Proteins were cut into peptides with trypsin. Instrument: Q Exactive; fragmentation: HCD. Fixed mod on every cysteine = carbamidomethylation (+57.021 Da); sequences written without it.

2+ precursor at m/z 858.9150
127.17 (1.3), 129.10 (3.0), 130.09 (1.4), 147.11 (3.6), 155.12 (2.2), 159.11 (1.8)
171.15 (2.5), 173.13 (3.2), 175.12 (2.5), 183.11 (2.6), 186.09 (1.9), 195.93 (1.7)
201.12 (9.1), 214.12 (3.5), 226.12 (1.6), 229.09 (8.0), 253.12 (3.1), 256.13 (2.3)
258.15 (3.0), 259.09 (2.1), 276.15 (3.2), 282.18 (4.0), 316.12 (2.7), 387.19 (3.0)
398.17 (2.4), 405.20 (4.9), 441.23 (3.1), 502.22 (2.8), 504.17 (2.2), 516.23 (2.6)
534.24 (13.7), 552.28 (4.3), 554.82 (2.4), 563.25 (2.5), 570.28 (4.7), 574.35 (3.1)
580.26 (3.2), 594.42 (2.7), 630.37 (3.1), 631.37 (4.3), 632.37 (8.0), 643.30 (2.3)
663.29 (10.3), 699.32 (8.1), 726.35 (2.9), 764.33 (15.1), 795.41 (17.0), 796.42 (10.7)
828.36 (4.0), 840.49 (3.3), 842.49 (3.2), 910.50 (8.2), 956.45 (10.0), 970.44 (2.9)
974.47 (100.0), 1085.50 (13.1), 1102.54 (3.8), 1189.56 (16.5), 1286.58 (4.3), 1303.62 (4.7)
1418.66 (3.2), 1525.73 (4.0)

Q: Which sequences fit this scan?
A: LSVNNSQPLTEEEEK - 0.99

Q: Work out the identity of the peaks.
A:
mz,ion
129.10,y1-H2O
130.09,y1-NH3
147.11,y1
173.13,a2
183.11,b2-H2O
201.12,b2
214.12,int(VN)
226.12,int(QP)
229.09,int(NN)
258.15,y2-H2O
259.09,int(EE)
276.15,y2
282.18,b3-H2O
316.12,int(NNS)
387.19,y3-H2O
405.20,y3
441.23,int(PLTE)
516.23,y4-H2O
534.24,y4
570.28,int(PLTEE)
643.30,y11-H2O(2+)
663.29,y5
699.32,int(PLTEEE)
726.35,b7-NH3
764.33,y6
956.45,y8-H2O
974.47,y8
1085.50,y9-NH3
1102.54,y9
1189.56,y10
1286.58,y11-NH3
1303.62,y11

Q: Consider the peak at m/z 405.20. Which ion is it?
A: You are looking at y3 at m/z 405.20, which corresponds to the last 3 residues (EEK), charge 1+.

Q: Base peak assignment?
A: That peak, m/z 974.47, is y8: the last 8 residues (PLTEEEEK), charge 1+.